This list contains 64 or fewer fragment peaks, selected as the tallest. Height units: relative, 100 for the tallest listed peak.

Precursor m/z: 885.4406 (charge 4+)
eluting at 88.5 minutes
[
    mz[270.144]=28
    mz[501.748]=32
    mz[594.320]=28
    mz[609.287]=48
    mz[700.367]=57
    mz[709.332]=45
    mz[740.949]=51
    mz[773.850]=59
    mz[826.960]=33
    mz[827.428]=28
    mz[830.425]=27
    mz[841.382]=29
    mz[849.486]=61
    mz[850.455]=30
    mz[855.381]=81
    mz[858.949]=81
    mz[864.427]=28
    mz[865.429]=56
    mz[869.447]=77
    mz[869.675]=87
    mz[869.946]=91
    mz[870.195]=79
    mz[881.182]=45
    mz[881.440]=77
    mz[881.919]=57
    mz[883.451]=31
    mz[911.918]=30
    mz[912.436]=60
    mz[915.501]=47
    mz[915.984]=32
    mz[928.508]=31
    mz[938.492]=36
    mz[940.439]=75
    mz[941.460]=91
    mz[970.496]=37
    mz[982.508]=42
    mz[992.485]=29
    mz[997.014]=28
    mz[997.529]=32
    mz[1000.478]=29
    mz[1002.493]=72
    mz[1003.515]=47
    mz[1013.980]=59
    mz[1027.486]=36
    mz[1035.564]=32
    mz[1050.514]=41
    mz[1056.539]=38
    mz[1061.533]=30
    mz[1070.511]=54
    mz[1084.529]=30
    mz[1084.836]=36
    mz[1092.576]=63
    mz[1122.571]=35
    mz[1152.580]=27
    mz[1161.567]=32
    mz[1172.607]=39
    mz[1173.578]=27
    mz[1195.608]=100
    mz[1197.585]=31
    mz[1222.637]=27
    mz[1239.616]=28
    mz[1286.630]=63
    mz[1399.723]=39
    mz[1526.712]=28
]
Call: SSLSEKGRQEDAEEYLGFILNGLHEEM(ox)LSLK
Match confidence: 90%
Could also be: -
Molecular formula: C153H244N40O54S
Share of listed intensity explained: 46%
Protein: Ubiquitin carboxyl-terminal hydrolase 10 (Usp10, P52479)
Position in protein: 507-537
Taxon: Mus musculus
Order not fixed by the main ion series: S1-L3, S4-D11, A12-E13, G22-L23, E25-K31
Annotated peaks:
| m/z | ion |
|---|---|
| 270.144 | b3-18 |
| 501.748 | y8(2+) |
| 609.287 | b11(2+) |
| 700.367 | y12(2+) |
| 709.332 | b13(2+) |
| 773.850 | b14(2+) |
| 827.428 | b8-18 |
| 850.455 | y15-17(2+) |
| 855.381 | b15(2+) |
| 858.949 | y15(2+) |
| 865.429 | y7 |
| 881.182 | precursor-17(4+) |
| 881.440 | precursor-17(4+)+i |
| 911.918 | b16(2+) |
| 915.501 | y16(2+) |
| 938.492 | y8-64 |
| 940.439 | b17(2+) |
| 997.014 | y17(2+) |
| 1002.493 | y8 |
| 1013.980 | b18(2+) |
| 1061.533 | y18(2+) |
| 1070.511 | b19(2+) |
| 1084.529 | y28(3+) |
| 1152.580 | y20-18(2+) |
| 1161.567 | y20(2+) |
| 1172.607 | y10 |
| 1222.637 | y11-64 |
| 1286.630 | y11 |
| 1399.723 | y12 |

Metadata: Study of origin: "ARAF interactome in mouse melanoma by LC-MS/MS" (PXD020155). The specimen is from Mus musculus. Sample details: strain: NRAS-mutated mouse melanoma cells; material: cultured melanoma cells; medium: HAM F-12 with 10% fetal bovine serum; extract: anti-ARAF immunoprecipitation, on-bead tryptic digest. The digesting enzyme was trypsin. For these measurements the instrument was Q Exactive HF-X and fragmentation was done by HCD.